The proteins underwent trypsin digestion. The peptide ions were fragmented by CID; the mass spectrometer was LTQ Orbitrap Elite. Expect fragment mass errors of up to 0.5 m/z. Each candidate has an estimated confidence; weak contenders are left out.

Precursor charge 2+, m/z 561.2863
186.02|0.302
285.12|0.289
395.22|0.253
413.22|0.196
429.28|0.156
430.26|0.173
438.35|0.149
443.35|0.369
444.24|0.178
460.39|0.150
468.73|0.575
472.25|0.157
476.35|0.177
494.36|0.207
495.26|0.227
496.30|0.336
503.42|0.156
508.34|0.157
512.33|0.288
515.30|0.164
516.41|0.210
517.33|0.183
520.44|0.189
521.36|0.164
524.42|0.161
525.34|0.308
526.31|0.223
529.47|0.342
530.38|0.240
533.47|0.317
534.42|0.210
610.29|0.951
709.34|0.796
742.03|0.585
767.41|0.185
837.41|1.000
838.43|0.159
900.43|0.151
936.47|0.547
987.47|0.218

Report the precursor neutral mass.
1120.558 Da [(m/z − 1.00728) × 2].

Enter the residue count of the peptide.
It contains 10 residues.

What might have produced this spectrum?
GQVQVNTGYR 99%

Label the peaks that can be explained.
- 186.02: b2
- 285.12: b3
- 395.22: y3 or b4-H2O
- 413.22: b4
- 468.73: y8++
- 494.36: b5-H2O
- 495.26: b5-NH3
- 496.30: y4
- 512.33: b5
- 610.29: y5
- 709.34: y6
- 767.41: b8-NH3
- 837.41: y7
- 838.43: y7 isotope
- 936.47: y8

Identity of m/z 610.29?
The ion y5 gives the peak at m/z 610.29; it corresponds to the last 5 residues (NTGYR), charge 1+.

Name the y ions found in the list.
y4, y5, y6, y7 and y8.